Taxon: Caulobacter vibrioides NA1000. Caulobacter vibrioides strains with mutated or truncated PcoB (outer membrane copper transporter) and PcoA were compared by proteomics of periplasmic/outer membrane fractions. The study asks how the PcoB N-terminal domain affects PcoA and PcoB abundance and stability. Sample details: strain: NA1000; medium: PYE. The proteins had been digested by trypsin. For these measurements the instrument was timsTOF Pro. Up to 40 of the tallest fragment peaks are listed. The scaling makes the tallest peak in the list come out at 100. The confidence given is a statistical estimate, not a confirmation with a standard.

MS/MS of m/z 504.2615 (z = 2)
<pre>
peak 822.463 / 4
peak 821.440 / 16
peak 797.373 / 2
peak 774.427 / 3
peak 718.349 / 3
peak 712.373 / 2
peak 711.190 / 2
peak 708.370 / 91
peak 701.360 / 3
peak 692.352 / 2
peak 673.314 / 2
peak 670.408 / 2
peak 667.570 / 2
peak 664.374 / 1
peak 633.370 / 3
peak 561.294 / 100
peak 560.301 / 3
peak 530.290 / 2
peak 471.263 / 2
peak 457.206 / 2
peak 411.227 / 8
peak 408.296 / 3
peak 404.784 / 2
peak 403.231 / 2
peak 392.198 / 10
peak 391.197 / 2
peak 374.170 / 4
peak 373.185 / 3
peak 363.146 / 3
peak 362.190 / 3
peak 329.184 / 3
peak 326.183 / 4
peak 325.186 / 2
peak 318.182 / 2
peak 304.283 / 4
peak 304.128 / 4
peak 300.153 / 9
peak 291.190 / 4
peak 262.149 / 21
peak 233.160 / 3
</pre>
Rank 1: DALFGIESR
Confidence: almost certain
Not ruled out: n/a
Modifications: none; Formula: C44H70N12O15; Precursor mass error: +0.1 ppm; Share of listed intensity explained: 73%; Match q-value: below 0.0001; Source protein: Phosphoesterase (CCNA_01190, A0A0H3C7I9); Residues the ladder does not order: D1-A2, G5-E7, S8-R9
Peak labels:
y2 262.149
b3 300.153
y3-H2O 373.185
y7²⁺ 411.227
y5 561.294
y6 708.370
y7 821.440